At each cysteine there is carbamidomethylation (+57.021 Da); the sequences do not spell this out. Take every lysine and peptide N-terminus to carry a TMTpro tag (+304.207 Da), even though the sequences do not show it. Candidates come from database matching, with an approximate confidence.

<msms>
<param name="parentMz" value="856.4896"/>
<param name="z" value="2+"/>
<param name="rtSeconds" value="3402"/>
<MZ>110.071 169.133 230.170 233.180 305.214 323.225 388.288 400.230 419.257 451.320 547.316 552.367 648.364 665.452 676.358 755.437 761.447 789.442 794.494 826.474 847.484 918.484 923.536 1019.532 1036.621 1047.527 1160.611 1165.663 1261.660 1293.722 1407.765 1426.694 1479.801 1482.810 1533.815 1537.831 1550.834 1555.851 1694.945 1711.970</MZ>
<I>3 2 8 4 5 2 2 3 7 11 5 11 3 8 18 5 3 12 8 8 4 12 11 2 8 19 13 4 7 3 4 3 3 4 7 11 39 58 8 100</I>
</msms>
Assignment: NQEIEELTK
Probability: 0.99
Other candidates: none
Formula: C62[13C]14H128N14[15N]4O25; Calculated mass: 1710.9649 Da; Error: -0.2 ppm; Share of listed intensity explained: 61%; Bond coverage: 8 of 8; Source protein: Transforming, acidic coiled-coil containing protein 1 (Tacc1, A0ABK0LGK2); Protein's organism: Rattus norvegicus
Matched peaks:
- tag ion, 305.21
- b1, 419.26
- y1, 451.32
- b2, 547.32
- y2, 552.37
- a3, 648.36
- y3, 665.45
- b3, 676.36
- a4, 761.45
- b4, 789.44
- y4, 794.49
- prec-H2O(2+), 847.48
- b5, 918.48
- y5, 923.54
- a6, 1019.53
- y6, 1036.62
- b6, 1047.53
- b7, 1160.61
- y7, 1165.66
- b8, 1261.66
- y8, 1293.72
- prec, 1711.97

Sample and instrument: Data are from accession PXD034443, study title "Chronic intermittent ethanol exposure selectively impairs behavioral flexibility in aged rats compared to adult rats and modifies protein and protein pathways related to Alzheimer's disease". Sample from Rattus norvegicus. Conditions of this sample: material: hippocampus; time: young adult (8 weeks old at start); tmt mix: ethanol gavage and water gavage rats; fraction: 16. The protein sample was treated with trypsin for digestion. Data were collected on Q Exactive HF.